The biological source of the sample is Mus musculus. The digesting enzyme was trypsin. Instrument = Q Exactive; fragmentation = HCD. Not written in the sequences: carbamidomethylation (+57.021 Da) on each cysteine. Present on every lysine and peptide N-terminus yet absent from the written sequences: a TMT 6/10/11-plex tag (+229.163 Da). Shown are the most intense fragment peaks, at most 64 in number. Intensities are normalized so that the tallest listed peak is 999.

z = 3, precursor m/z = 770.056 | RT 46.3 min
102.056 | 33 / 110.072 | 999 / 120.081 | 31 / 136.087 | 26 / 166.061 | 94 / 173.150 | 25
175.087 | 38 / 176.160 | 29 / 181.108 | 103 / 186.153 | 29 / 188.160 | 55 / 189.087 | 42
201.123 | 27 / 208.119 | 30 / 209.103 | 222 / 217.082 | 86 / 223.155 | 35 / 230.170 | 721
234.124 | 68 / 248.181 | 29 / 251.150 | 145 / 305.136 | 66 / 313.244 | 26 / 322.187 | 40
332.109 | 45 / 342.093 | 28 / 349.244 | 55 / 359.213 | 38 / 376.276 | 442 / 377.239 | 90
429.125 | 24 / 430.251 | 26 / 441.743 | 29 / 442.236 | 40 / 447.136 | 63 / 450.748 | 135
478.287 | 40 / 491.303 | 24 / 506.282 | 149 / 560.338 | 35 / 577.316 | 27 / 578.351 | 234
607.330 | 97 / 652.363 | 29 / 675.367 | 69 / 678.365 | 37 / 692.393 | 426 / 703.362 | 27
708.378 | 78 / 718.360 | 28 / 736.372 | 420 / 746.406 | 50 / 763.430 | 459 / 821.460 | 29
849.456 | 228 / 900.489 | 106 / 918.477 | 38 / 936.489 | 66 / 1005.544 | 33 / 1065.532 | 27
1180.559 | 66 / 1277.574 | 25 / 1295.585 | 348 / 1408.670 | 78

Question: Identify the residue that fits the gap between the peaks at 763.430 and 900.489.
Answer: Gap: 137.059 | Match: histidine (H) | Residue mass: 137.059

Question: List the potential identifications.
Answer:
1) FETEISEDDIHANW(ox)K | 90%

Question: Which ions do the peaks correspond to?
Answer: y1 +K at 376.276; y2 +W(ox) at 578.351; y3 +N at 692.393; y4 +A at 763.430; y5 +H at 900.489; y5^2+ at 450.748; b1 +F at 377.239; b2 +E at 506.282; b3 +T at 607.330; b4 +E at 736.372; b5 +I at 849.456; b6 +S at 936.489; b7 +E at 1065.532; b8 +D at 1180.559; b9 +D at 1295.585; b10 +I at 1408.670; y2-18 at 560.338; y3-17 at 675.367; y4-17 at 746.406; y5-17^2+ at 442.236; b4-18 at 718.360; b6-18 at 918.477; b9-18 at 1277.574; a1 at 349.244; a2 at 478.287; a4 at 708.378; a5 at 821.460; int. HA-28 at 181.108; int. SE-28 at 189.087; int. IS at 201.123; int. HA at 209.103; int. SE at 217.082; int. IH-28 at 223.155; int. IH at 251.150; int. IHA at 322.187; int. SED at 332.109; int. SEDD at 447.136; imm E at 102.056; imm H at 110.072; imm F at 120.081; tag ion at 230.170

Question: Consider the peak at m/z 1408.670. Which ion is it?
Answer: At m/z 1408.670 the ion is b10, which denotes the first 10 residues (FETEISEDDI), charge 1+.

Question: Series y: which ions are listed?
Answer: y1, y2, y3, y4 and y5.

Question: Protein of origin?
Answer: Titin (Ttn, A2ASS6), residues 13915 to 13929.